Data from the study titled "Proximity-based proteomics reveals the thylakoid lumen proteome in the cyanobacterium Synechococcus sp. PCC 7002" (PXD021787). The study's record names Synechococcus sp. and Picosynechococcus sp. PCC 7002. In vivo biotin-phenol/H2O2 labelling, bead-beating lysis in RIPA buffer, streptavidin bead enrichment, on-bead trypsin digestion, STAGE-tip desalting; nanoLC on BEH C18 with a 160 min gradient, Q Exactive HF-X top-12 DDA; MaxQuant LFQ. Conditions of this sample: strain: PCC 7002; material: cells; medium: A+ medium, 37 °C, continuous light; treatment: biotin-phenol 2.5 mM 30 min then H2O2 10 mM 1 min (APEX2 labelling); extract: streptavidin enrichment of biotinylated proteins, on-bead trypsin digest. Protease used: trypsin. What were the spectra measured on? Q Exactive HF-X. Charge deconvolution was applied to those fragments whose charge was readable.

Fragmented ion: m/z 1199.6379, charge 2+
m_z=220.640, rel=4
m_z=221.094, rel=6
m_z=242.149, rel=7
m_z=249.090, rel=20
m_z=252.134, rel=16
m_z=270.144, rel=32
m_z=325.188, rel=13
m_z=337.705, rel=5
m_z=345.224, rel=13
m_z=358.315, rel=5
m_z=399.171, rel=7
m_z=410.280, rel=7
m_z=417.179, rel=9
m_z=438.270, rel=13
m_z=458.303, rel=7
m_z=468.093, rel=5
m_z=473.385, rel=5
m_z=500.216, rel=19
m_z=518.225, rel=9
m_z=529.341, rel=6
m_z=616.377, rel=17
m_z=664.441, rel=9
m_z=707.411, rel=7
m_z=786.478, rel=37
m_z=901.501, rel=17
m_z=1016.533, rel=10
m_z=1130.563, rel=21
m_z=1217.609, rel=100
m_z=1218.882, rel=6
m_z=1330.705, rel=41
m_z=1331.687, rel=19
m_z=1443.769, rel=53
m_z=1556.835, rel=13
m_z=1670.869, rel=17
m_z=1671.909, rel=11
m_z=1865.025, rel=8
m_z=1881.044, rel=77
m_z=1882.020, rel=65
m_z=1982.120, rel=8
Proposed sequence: M[Oxidation]TPATPLNLLISNDDGISALGIR
P(correct): 99%
Lower-ranked matches: n/a
Backbone bonds with an ion: 15 of 22 | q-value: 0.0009 | Source protein: 5'-nucleotidase SurE (surE, B1XPE2) | Precursor neutral mass: 2397.261 Da
Marked peaks: 221.09 [a2], 242.15 [internal-ALG], 249.09 [b2], 252.13 [internal-TPA-H2O], 270.14 [internal-TPA], 325.19 [internal-PLN], 345.22 [y3], 399.17 [b4-H2O], 417.18 [b4], 438.27 [internal-PLNL], 458.30 [y4], 500.22 [b5-H2O], 518.23 [b5], 529.34 [y5], 616.38 [y6], 664.44 [internal-PLNLLI], 786.48 [y8], 901.50 [y9], 1016.53 [y10], 1130.56 [y11], 1217.61 [y12], 1330.71 [y13], 1443.77 [y14], 1556.84 [y15], 1881.04 [y18], 1982.12 [y19]